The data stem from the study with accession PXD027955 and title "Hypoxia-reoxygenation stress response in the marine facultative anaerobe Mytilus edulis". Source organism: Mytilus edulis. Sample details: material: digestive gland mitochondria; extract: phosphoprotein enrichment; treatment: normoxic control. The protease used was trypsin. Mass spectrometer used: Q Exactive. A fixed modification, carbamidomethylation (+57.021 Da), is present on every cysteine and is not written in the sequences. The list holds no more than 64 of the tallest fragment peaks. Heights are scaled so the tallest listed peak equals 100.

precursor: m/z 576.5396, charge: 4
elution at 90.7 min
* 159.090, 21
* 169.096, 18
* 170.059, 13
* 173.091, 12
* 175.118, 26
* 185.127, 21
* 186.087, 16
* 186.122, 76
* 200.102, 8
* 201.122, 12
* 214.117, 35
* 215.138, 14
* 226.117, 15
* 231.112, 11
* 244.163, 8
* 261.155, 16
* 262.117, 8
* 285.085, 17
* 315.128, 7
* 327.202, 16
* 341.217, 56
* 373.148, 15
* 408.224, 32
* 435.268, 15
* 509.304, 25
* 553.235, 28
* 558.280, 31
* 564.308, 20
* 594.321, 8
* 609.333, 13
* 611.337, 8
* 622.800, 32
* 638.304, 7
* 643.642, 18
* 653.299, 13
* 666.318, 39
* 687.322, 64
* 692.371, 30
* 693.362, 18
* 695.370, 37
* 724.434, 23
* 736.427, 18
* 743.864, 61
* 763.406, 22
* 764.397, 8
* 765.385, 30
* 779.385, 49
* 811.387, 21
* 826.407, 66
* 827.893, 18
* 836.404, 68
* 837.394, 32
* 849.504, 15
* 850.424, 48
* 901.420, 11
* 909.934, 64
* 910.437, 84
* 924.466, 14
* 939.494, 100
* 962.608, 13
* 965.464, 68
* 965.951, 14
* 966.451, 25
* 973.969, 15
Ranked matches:
* LATAQFNALEEHEREEFLR - near certain, 99%
PTMs: none
Source protein: DNAJC25 (MEDL_3925, A0A8S3PXL5)
Protein positions: 226-244
Protein's organism: Mytilus edulis
Fragment matches: 910.437: y14++ isotope; 965.464: y15-NH3++; 836.404: y13++; 687.322: y10++; 909.934: y14++; 743.864: y11++; 779.385: y12++; 622.800: y9++; 558.280: y8++; 175.118: y1; 185.127: b2; 564.308: y4; 827.893: y13-NH3++; 973.969: y15++; 435.268: y3; 901.420: y14-NH3++